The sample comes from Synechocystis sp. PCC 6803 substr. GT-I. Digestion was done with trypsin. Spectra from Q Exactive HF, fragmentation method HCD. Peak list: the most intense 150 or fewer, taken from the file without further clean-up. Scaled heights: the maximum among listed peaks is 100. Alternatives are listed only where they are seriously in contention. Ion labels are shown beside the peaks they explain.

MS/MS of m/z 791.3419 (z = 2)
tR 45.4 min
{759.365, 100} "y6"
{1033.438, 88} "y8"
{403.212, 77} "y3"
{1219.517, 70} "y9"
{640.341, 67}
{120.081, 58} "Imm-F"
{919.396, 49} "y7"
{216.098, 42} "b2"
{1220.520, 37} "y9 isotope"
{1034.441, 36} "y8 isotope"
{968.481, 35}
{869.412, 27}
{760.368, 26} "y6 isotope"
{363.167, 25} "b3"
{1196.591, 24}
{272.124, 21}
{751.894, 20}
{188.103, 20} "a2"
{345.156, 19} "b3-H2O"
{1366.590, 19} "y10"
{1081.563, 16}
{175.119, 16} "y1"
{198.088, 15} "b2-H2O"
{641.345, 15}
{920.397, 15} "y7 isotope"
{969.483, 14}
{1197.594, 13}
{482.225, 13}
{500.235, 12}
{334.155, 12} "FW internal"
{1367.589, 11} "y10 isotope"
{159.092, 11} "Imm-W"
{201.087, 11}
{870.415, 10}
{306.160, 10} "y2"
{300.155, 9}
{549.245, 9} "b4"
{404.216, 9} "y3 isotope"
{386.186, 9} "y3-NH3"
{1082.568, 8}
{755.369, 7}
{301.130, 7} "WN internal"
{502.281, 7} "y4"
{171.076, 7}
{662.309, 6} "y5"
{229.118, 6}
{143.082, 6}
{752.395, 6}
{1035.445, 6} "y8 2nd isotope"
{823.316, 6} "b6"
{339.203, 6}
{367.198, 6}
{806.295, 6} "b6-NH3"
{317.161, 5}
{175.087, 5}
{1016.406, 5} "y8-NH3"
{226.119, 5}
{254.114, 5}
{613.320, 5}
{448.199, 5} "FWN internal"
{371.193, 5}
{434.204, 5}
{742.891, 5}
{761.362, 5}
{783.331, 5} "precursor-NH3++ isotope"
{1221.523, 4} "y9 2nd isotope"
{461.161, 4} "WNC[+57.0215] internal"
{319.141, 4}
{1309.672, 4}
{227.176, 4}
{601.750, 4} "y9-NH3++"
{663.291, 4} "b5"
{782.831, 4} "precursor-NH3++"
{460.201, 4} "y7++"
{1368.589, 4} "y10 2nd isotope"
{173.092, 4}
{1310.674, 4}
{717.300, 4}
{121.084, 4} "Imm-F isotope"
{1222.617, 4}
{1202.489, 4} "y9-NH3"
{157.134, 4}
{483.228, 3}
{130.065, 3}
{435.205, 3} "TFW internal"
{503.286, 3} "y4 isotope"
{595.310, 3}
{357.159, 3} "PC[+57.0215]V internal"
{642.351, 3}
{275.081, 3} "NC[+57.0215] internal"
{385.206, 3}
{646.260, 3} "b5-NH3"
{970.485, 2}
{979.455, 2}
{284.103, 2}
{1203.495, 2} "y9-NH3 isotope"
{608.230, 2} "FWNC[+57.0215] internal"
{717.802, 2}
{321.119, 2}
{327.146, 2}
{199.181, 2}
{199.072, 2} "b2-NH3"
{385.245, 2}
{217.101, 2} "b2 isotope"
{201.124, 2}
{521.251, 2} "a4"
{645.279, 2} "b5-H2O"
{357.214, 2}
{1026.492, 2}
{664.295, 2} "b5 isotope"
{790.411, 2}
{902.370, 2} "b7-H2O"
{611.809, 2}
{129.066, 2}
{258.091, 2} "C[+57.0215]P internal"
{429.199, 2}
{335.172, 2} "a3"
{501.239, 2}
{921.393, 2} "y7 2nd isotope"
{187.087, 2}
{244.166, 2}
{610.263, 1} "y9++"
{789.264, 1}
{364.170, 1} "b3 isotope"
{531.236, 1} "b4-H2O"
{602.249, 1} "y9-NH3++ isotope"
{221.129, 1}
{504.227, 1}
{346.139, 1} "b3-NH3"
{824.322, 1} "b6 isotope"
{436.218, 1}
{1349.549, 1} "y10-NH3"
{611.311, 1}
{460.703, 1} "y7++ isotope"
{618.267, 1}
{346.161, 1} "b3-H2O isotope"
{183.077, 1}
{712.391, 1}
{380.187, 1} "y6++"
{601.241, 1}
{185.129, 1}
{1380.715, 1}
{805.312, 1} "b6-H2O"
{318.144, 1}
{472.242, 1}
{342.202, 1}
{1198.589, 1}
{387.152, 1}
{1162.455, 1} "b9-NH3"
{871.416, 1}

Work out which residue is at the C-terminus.
Arginine [R].

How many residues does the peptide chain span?
The peptide has 12 residues.

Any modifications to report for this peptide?
Yes, it is modified: carbamidomethylation on C6 and carbamidomethylation on C8.

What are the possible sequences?
NTFWNC[+57.0215]PC[+57.0215]VPMR
Match confidence: 99%

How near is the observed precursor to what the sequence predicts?
Calculated m/z: 791.3416; error: +0.4 ppm.

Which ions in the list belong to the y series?
y1, y2, y3, y4, y5, y6, y7, y8, y9 and y10.

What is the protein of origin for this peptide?
Ferredoxin-thioredoxin reductase, catalytic chain (ftrC, Q55389), residues 70 to 81.

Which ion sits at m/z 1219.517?
m/z 1219.517 represents y9, namely the last 9 residues (WNCPCVPMR), charge 1+.